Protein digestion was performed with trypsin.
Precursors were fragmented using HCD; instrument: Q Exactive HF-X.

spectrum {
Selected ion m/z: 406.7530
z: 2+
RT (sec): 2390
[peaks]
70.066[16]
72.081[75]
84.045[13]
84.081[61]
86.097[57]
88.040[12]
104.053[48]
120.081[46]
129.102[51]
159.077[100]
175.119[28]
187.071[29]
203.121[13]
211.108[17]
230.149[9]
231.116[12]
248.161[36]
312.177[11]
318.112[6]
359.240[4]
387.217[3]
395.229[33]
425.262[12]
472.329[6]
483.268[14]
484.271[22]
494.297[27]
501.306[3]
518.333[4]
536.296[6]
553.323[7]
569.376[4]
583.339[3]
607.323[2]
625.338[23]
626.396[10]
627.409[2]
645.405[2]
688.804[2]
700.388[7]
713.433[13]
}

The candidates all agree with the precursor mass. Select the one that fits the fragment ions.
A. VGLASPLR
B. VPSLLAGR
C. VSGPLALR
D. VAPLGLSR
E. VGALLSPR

Select C (VSGPLALR). Matched ions (b and y): 2 for A, 2 for B, 6 for C, 2 for D and 2 for E.

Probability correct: 0.99
Annotation: y1 at 175.119, y3 at 359.240, y4 at 472.329, y5 at 569.376, y6 at 626.396, y7 at 713.433, imm P at 70.066, imm V at 72.081, imm L/I at 86.097